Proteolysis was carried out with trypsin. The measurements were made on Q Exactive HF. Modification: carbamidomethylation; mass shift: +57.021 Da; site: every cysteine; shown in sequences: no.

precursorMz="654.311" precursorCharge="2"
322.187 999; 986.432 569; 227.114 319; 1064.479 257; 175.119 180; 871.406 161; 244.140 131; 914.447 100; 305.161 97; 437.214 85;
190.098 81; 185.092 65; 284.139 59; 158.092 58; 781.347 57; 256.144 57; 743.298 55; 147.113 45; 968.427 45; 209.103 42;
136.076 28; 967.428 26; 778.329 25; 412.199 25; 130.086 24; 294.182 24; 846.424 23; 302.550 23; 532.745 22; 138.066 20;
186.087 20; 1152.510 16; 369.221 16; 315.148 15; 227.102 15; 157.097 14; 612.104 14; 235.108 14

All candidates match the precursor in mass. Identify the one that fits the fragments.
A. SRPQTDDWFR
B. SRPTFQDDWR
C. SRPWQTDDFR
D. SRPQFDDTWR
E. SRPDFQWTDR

C, i.e. SRPWQTDDFR.

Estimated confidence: 99%
Ion assignments:
158.09	y1-NH3
175.12	y1
227.11	b2-NH3
244.14	b2
256.14	internal-PW-CO
284.14	internal-PW
305.16	y2-NH3
315.15	internal-WQ
322.19	y2
412.20	internal-PWQ
437.21	y3
532.75	y8++
743.30	internal-PWQTDD
781.35	y6
871.41	b7
967.43	y7
968.43	b8-H2O
986.43	b8
1064.48	y8